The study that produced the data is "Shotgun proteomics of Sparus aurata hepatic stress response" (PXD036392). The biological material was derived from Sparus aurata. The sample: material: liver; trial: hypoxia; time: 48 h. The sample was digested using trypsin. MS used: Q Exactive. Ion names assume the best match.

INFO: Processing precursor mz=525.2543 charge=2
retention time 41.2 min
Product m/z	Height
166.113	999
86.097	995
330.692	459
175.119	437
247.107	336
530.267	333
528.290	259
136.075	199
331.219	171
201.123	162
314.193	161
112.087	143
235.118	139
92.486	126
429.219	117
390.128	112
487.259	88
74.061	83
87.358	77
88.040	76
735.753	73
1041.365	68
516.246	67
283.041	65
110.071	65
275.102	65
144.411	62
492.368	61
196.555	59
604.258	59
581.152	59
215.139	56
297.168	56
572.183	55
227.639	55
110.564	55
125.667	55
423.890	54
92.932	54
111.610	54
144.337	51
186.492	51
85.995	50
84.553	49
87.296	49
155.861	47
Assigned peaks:
m/z 175.119: y1+ +R
m/z 331.219: y2+ +R
m/z 330.692: y5++ +ITD
m/z 275.102: b2+ +[-17.0265]-QY
m/z 390.128: b3+ +D
m/z 604.258: b5+ +IT
m/z 314.193: y2-NH3+
m/z 429.219: y3-NH3+
m/z 530.267: y4-NH3+
m/z 247.107: a2+
m/z 516.246: parent-H2O++
m/z 215.139: internal-IT
m/z 74.061: immonium T
m/z 86.097: immonium L/I
m/z 88.040: immonium D
m/z 112.087: immonium R-NH3
m/z 136.075: immonium Y
Possible peptides: {"[-17.0265]-QYDITDRR": 0.98}
PTMs: cyclisation to pyroglutamate on the N-terminus
Formula: C44H68N14O16
Calculated monoisotopic mass: 1048.4938 Da
Mass error: +0.3 ppm
Matched intensity: 56%
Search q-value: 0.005
Protein: Methanethiol oxidase (SELENBP1, A0A671U4Y0)
Location: 322-329
Species: Sparus aurata
Order not fixed by the main ion series: Q1-Y2, I4-T5